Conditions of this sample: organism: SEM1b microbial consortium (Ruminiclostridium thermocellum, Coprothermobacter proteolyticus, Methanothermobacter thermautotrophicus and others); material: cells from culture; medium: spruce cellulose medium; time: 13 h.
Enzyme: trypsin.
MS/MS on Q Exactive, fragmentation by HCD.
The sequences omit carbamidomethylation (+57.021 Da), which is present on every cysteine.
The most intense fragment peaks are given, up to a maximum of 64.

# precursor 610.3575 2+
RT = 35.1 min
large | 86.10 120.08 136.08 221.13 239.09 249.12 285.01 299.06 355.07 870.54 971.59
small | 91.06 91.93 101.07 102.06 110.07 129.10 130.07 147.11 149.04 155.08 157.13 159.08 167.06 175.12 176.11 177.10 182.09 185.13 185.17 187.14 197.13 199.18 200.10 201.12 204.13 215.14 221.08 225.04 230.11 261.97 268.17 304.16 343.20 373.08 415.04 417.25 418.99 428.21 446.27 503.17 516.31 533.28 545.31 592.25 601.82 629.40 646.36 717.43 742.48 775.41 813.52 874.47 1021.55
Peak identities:
175.12  y1
304.16  y2
417.25  y3
516.31  y4
629.40  y5
742.48  y6
813.52  y7
870.54  y8
971.59  y9
249.12  b2
221.13  a2
157.13  internal-AL-CO
159.08  internal-TG
185.13  internal-AL
230.11  internal-TGA
343.20  internal-TGAL
86.10  immonium L/I
102.06  immonium E
120.08  immonium F
Leading candidate: TFTGALIVIER
Assignment confidence: very high
PTMs: none
Molecular formula: C56H94N14O16
Precursor error: +2.6 ppm
Intensity explained: 48%
Bond coverage: 9 of 10
From protein: Diadenylate cyclase (dacA, A3DEL9)
Organism: Acetivibrio thermocellus